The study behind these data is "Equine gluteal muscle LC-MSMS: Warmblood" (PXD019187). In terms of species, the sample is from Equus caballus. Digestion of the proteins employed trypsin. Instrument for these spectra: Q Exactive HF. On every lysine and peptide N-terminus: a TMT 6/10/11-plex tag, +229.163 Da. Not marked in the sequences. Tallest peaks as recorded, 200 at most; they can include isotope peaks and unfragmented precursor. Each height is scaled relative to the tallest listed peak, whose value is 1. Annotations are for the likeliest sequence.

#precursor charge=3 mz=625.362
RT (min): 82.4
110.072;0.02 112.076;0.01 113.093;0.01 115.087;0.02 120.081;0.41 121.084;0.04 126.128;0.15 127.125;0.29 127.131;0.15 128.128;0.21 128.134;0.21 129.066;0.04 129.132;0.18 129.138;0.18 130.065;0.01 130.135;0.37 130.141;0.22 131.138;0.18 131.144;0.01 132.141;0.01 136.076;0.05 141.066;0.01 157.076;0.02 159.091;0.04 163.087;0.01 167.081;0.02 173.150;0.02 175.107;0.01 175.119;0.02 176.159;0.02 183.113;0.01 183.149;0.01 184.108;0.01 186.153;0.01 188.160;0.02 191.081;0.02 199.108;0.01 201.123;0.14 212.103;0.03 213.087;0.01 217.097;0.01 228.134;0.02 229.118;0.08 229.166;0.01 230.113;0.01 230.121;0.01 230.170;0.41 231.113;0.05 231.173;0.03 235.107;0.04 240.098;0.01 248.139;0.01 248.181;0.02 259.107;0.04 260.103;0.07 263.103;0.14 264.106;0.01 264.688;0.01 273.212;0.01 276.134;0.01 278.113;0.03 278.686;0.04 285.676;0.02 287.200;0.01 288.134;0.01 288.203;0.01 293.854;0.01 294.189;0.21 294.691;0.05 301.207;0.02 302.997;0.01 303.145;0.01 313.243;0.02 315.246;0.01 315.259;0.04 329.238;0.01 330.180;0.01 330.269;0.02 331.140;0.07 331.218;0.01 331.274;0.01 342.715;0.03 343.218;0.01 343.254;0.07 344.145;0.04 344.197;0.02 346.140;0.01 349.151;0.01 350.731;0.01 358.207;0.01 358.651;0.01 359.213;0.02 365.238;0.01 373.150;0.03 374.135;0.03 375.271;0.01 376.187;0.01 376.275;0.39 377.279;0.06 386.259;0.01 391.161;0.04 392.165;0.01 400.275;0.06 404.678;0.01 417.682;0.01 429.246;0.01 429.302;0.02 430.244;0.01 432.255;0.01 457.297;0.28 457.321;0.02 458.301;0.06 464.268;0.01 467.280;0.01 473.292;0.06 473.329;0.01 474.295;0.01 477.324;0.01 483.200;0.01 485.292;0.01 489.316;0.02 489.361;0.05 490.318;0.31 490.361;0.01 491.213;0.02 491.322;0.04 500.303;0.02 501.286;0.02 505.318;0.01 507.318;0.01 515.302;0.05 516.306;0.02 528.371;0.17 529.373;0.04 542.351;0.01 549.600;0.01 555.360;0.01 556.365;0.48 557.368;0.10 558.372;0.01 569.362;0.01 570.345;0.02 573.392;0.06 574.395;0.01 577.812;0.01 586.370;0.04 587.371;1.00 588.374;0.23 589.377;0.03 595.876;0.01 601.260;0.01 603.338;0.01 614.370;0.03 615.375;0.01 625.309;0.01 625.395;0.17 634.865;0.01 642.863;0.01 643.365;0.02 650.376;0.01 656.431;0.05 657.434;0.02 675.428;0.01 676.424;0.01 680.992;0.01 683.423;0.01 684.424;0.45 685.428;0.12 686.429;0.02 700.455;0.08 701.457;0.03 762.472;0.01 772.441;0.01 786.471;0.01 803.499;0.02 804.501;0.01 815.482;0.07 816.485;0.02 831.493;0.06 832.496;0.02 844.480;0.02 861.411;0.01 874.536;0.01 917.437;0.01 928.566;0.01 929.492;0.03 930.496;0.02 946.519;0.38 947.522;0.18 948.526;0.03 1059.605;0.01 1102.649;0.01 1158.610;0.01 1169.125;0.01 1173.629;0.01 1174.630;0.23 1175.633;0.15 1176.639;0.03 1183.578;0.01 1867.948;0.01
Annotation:
376.275 → y1
490.318 → y2
587.371 → y3
294.189 → y3++
700.455 → y4
350.731 → y4++
815.482 → y5
928.566 → y6
343.254 → b1
400.275 → b2
457.297 → b3
556.365 → b4
684.424 → b5
831.493 → b6
946.519 → b7
1059.605 → b8
1174.630 → b9
473.292 → y2-NH3
569.362 → y3-H2O
570.345 → y3-NH3
285.676 → y3-NH3++
683.423 → y4-NH3
1173.629 → y8-NH3
929.492 → b7-NH3
315.259 → a1
429.302 → a3
528.371 → a4
656.431 → a5
803.499 → a6
184.108 → PN-CO internal
201.123 → DI-CO internal
212.103 → PN internal
228.134 → VQ internal
229.118 → DI internal
235.107 → FD-CO internal
248.139 → QF-CO internal
263.103 → FD internal
276.134 → QF internal
344.145 → DID internal
376.187 → FDI internal
391.161 → QFD internal
491.213 → FDID internal
120.081 → imm F
230.170 → tag ion
126.128 → reporter
127.125 → reporter
127.131 → reporter
128.128 → reporter
128.134 → reporter
129.132 → reporter
129.138 → reporter
130.135 → reporter
130.141 → reporter
131.138 → reporter
131.144 → reporter
121.084 → imm F iso1
132.141 → reporter iso1
230.121 → DI internal iso1
231.173 → tag ion iso1
264.106 → FD internal iso1
294.691 → y3++ iso1
377.279 → y1 iso1
392.165 → QFD internal iso1
458.301 → b3 iso1
474.295 → y2-NH3 iso1
491.322 → y2 iso1
529.373 → a4 iso1
557.368 → b4 iso1
558.372 → b4 iso2
588.374 → y3 iso1
589.377 → y3 iso2
657.434 → a5 iso1
685.428 → b5 iso1
686.429 → b5 iso2
701.457 → y4 iso1
804.501 → a6 iso1
816.485 → y5 iso1
832.496 → b6 iso1
930.496 → b7-NH3 iso1
947.522 → b7 iso1
948.526 → b7 iso2
1175.633 → b9 iso1
1176.639 → b9 iso2
Peptide: LGGVQFDIDLPNK
Estimated confidence: confident, 99%
Alternative assignments: none
Observed mass: 1873.064 Da